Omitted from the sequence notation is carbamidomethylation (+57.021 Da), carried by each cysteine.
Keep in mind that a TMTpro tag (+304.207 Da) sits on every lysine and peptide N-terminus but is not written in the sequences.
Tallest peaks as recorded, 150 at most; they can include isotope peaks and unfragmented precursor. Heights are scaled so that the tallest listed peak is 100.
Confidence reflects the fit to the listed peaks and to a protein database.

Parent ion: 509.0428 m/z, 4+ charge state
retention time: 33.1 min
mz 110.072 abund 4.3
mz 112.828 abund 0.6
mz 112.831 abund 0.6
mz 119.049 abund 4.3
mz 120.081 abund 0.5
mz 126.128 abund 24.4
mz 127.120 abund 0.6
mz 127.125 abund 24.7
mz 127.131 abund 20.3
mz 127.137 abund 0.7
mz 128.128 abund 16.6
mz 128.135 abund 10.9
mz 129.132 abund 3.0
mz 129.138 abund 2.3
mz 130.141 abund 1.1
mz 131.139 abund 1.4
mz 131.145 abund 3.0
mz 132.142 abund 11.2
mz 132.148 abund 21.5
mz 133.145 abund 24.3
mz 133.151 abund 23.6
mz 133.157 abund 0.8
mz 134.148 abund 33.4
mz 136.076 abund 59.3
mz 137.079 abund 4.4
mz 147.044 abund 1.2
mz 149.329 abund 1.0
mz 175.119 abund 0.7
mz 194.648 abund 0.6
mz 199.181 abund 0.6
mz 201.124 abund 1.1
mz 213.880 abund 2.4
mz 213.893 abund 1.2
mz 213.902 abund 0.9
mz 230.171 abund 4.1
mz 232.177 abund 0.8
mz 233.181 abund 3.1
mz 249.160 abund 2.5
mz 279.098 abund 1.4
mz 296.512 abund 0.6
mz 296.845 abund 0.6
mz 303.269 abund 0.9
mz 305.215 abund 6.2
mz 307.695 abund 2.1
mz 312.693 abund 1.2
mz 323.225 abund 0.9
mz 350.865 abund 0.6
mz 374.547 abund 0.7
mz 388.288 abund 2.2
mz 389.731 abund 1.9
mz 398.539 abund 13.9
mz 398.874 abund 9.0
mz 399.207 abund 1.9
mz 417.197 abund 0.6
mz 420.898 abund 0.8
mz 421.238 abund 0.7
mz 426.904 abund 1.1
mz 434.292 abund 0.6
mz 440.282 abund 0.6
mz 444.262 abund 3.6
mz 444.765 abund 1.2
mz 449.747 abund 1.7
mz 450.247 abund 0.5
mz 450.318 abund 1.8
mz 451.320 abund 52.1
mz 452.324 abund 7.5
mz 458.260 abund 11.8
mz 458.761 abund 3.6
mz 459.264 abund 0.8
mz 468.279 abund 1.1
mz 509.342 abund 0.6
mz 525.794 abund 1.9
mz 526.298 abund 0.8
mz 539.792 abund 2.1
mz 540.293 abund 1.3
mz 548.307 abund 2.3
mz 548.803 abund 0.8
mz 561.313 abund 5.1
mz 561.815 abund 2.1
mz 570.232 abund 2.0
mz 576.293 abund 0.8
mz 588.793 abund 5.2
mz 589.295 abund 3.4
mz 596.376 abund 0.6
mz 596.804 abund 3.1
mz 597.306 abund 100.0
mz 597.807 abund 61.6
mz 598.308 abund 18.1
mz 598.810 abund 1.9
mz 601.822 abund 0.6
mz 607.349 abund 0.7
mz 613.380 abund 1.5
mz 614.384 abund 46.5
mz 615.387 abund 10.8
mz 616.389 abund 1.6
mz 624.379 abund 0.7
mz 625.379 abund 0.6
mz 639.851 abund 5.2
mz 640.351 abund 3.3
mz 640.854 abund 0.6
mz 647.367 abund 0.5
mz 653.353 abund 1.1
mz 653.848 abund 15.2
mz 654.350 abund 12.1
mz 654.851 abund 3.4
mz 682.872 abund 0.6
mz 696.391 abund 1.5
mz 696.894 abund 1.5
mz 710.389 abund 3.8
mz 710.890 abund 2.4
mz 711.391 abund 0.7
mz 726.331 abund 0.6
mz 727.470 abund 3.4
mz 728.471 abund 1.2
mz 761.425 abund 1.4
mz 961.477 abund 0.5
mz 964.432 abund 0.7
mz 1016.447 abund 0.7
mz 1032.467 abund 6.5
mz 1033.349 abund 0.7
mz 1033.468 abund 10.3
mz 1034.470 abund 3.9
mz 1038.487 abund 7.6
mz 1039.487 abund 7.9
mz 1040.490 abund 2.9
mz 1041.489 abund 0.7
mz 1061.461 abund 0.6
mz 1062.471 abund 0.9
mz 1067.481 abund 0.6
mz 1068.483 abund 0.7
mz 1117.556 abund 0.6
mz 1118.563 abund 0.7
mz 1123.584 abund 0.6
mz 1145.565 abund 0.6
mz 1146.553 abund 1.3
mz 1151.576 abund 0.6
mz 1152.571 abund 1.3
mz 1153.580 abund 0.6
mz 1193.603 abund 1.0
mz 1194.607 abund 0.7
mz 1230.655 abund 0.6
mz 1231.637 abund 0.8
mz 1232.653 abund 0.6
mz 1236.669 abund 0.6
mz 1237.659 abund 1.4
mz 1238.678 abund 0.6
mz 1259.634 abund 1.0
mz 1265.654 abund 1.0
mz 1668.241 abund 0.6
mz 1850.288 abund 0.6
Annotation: b7++ at 597.306; b7++ M+1 at 597.807; imm(Y) at 136.076; y1+ at 451.320; y2+ at 614.384; reporter at 134.148; reporter at 127.125; reporter at 126.128; reporter at 133.145; reporter at 133.151; reporter at 132.148; reporter at 127.131; b7++ M+2 at 598.308; reporter at 128.128; b8++ at 653.848; b7+++ at 398.539; b8++ M+1 at 654.350; b5++ at 458.260; reporter at 132.142; reporter at 128.135; y2+ M+1 at 615.387; b7+++ M+1 at 398.874; y1+ M+1 at 452.324; whole tag at 305.215; b7-NH3++ at 588.793; imm(Y) M+1 at 137.079; imm(H) at 110.072; b9++ at 710.389; b5++ M+1 at 458.761; b8++ M+2 at 654.851; y3+ at 727.470; b7-NH3++ M+1 at 589.295; reporter at 129.132; reporter at 131.145; b9++ M+1 at 710.890; reporter at 129.138; b6++ at 539.792; y2++ at 307.695; int PGHYD at 570.232; b7++ M+3 at 598.810; b7+++ M+2 at 399.207; b4++ at 389.731; b5-NH3++ at 449.747; y2+ M+2 at 616.389; y9-H2O++ M+1 at 696.894; y9-H2O++ at 696.391; int YD at 279.098; reporter at 131.139; b4-NH3+ at 761.425; b6++ M+1 at 540.293; y3+ M+1 at 728.471; b2++ at 312.693; reporter at 130.141; b1+ at 468.279; b7+ at 1193.603; reporter at 133.157; b5++ M+2 at 459.264; b9++ M+2 at 711.391; b2+ at 624.379; b2-NH3+ at 607.349; reporter at 127.137; b7+ M+1 at 1194.607; y1-NH3+ at 434.292; reporter at 127.120; y2-H2O+ at 596.376; a1+ at 440.282; y7-NH3+ at 1238.678; b5-NH3++ M+1 at 450.247
Match: YRPGHYDILYK [secure]
Mods: only the fixed ones; Error: +1.5 ppm; Backbone bonds with an ion: 9 of 10; Protein's organism: Homo sapiens; Precursor neutral mass: 2032.142 Da; Specificity: one end was not made by the enzyme; Order not shown by the fragments: P3-G4

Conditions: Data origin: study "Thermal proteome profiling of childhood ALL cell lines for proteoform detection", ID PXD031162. Material from Homo sapiens was analysed. Sample details: material: cells; health: childhood B cell precursor acute lymphoblastic leukemia; extract: soluble protein after heat treatment; fraction: 56. Cleaved with trypsin. Instrument = Q Exactive HF; fragmentation = HCD.